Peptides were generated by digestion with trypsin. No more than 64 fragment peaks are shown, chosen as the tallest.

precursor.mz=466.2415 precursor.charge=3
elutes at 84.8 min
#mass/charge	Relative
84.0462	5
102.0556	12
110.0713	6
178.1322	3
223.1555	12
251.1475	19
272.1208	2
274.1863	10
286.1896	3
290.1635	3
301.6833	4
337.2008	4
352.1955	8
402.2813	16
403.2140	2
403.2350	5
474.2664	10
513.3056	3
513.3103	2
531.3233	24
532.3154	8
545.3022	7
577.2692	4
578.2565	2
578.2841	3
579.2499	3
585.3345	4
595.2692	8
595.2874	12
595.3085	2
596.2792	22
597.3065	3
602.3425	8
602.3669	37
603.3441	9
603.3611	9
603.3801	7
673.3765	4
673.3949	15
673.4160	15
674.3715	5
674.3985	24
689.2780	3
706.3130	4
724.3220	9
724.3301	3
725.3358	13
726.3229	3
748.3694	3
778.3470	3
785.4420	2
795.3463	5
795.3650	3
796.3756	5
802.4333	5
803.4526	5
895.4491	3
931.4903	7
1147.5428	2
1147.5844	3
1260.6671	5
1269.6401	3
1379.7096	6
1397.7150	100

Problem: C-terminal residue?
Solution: K (lysine).

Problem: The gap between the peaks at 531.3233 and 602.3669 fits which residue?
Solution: Difference 71.0436, in line with alanine (A) (residue mass 71.0371).

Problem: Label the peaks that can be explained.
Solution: 102.06 immonium E; 110.07 immonium H; 223.16 a2; 251.15 b2; 272.12 internal EAA; 286.19 y2-NH3; 301.68 y5 2+; 337.20 y6 2+; 352.20 b3; 402.28 y3; 513.31 y4-H2O; 531.32 y4; 577.27 b5-H2O; 578.26 b5-NH3; 585.33 y5-NH3; 595.29 b5; 602.37 y5; 673.39 y6; 706.31 b6-H2O; 724.32 b6; 795.37 b7; 802.43 y7; 931.49 y8

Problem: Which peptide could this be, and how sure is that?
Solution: HLTNEEAAEVRK
ID confidence: very strong, 99%
Other contenders: none

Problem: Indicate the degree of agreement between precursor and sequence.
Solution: The m/z should be 466.2442 in theory, so the error is -5.7 ppm.

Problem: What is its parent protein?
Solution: Catalase (katA, P77872, Helicobacter pylori), residues 225 to 236.